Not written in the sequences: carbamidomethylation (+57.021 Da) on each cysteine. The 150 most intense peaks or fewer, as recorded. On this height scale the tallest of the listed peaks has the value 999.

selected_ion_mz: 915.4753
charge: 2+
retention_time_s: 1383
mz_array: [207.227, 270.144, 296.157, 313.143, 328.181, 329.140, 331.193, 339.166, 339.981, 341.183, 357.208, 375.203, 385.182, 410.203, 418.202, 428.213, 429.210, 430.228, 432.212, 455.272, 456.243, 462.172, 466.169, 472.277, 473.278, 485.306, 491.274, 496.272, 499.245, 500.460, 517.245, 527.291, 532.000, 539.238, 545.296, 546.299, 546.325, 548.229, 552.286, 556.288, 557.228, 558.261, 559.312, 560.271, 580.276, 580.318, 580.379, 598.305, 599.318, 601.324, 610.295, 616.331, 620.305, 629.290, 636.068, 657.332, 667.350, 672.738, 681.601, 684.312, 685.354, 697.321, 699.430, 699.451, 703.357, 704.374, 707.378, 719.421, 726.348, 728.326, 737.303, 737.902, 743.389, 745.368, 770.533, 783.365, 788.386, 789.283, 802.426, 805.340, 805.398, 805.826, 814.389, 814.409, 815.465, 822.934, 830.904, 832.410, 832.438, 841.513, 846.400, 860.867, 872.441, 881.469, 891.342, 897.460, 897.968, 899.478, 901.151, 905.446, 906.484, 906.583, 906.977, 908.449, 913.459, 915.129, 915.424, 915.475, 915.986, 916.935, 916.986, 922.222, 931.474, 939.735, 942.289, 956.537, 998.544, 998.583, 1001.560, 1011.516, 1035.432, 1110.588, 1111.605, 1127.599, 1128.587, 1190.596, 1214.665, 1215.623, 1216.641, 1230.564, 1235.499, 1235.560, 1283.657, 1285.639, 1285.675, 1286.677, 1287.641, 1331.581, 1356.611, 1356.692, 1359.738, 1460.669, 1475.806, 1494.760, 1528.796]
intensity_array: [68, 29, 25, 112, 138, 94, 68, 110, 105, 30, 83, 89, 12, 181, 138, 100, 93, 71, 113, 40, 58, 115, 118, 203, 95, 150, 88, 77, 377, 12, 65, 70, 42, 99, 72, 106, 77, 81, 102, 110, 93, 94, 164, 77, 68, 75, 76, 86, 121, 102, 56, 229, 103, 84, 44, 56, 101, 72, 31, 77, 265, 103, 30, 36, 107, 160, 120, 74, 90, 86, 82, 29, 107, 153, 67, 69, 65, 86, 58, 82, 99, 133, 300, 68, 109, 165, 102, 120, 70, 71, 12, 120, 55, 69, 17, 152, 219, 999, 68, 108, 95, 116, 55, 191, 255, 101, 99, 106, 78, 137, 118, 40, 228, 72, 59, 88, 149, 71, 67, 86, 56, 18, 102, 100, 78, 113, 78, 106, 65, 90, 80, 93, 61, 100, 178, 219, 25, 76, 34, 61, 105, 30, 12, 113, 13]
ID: VSVSTAASEVPVGSSPIDK (90%)
Modifications: none | Theoretical neutral mass: 1828.9418 Da | Mass error: -3.2 ppm | Bonds covered: 10 of 18 | Measured neutral mass: 1828.936 Da | Residues the ladder does not order: V1-T5, G13-S14, P16-K19
Peak assignments: 472.277 = y_4, 559.312 = y_5, 802.426 = y_8, 899.478 = y_9, 998.544 = y_10, 1285.675 = y_13, 1356.692 = y_14, 545.296 = b_6, 616.331 = b_7, 703.357 = b_8, 832.410 = b_9, 931.474 = b_10, 1127.599 = b_12, 357.208 = y_3-H2O, 881.469 = y_9-H2O, 491.274 = y_10-NH3^2+, 1110.588 = y_11-NH3, 456.243 = b_5-H2O, 527.291 = b_6-H2O, 685.354 = b_8-H2O, 814.389 = b_9-H2O, 913.459 = b_10-H2O, 906.484 = precursor-H2O^2+, 915.475 = precursor^2+, 341.183 = PVGS internal, 428.213 = PVGSS internal, 473.278 = y_4 iso1, 1286.677 = y_13 iso1

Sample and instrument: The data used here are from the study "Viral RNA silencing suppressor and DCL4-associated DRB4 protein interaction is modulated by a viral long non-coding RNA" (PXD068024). organism=Nicotiana benthamiana. Sample details: material: leaf; treatment: TurboID-EYFP-p14 (bait); extract: streptavidin enrichment of biotinylated proteins; dose: 200 µM biotin; time: 40 h post-infiltration plus 6 h biotin; method: timsTOF Pro 2, DDA. The digesting enzyme was trypsin.